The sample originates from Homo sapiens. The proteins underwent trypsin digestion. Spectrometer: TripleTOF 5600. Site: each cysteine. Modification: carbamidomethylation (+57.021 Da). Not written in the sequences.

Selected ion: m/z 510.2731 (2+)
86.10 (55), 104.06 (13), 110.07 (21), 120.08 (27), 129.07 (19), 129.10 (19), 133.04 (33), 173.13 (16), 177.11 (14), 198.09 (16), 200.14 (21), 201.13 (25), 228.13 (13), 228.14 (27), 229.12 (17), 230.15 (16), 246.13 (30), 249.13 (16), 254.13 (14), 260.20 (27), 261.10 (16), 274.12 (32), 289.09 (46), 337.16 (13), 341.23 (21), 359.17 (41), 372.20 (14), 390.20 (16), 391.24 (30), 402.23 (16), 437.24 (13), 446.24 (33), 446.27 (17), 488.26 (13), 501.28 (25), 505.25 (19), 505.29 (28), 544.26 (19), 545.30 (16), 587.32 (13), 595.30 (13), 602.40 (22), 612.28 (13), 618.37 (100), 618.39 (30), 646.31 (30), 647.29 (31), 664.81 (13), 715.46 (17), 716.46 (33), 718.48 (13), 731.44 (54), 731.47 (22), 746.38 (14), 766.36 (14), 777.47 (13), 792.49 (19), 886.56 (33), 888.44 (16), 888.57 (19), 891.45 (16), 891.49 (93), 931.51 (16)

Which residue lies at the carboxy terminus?
Lysine, symbol K.

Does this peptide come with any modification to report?
Negative.

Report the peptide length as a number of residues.
It has 9 residues.

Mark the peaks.
260.20 (y2 +LK) | 391.24 (y3 +M) | 618.37 (y5 +LN) | 731.44 (y6 +I) | 891.49 (y7 +C) | 446.24 (y7^2+) | 129.07 (b2 +GA) | 289.09 (b3 +C) | 129.10 (y1-H2O) | 488.26 (y4-NH3) | 612.28 (b6-NH3) | 261.10 (a3) | 501.28 (p-H2O^2+) | 86.10 (immonium L/I) | 104.06 (immonium M) | 133.04 (immonium C(cam))

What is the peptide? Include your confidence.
{"GACILNMLK": "98%"}

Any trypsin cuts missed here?
No missed cleavages.

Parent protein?
Endoplasmic reticulum aminopeptidase 2 (ERAP2, Q6P179), residues 458 to 466.

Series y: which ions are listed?
y2, y3, y5, y6 and y7.

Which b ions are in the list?
b2 and b3.